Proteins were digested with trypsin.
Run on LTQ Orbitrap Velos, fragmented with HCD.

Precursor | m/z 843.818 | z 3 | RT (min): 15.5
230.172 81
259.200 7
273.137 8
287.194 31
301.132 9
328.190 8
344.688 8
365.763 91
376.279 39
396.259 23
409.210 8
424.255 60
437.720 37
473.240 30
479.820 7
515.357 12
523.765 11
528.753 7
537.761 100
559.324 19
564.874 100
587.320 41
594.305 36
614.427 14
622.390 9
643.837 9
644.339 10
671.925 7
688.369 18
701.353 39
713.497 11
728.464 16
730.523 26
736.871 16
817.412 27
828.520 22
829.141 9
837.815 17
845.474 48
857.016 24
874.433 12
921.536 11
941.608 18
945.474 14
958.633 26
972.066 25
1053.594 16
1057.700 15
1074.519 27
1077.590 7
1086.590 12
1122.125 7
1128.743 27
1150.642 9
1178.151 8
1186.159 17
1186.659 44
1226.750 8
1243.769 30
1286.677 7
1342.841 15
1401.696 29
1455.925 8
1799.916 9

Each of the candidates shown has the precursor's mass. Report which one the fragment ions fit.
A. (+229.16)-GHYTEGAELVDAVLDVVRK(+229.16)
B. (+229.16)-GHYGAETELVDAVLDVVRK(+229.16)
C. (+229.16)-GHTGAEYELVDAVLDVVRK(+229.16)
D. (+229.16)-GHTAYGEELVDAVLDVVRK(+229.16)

A, namely (+229.16)-GHYTEGAELVDAVLDVVRK(+229.16). Ion types: b and y; matched: 40 for A, 33 for B, 30 for C and 30 for D.

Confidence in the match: 0.99
Fragment matches: y8^2 = 564.874, b8^2 = 537.761, y4^2 = 365.763, cleaved tag = 230.172, b2 = 424.255, b3 = 587.320, y1 = 376.279, b11^2 = 701.353, b6^2 = 437.720, b9^2 = 594.305, b1 = 287.194, y9 = 1243.769, b7^2 = 473.240, b11 = 1401.696, b5 = 817.412, b8 = 1074.519, y8 = 1128.743, y4 = 730.523, y6 = 958.633, y16^2 = 972.066, y14^2 = 857.016, a2 = 396.259, y5-NH3 = 828.520, a3 = 559.324, b4 = 688.369, y6-NH3 = 941.608, precursor-H2O^3 = 837.815, b12^2 = 736.871, y17^2 = 1053.594, y11^2 = 728.464, y10 = 1342.841, y7 = 1057.700, y3-NH3 = 614.427, b7 = 945.474, y2-NH3 = 515.357, b6 = 874.433, y4-NH3 = 713.497, y15^2 = 921.536, b10^2 M+1 = 644.339, b10^2 = 643.837, y9^2 = 622.390, HY internal = 301.132, b15 = 1799.916, LVD internal = 328.190, y11 = 1455.925, b5^2 = 409.210, HY-CO internal = 273.137, b4^2 = 344.688, y9-NH3 = 1226.750, y10^2 = 671.925, b8-H2O^2 = 528.753, y18^2 = 1122.125, a1 = 259.200, y6^2 = 479.820, b18^2 = 1077.590, b10 = 1286.677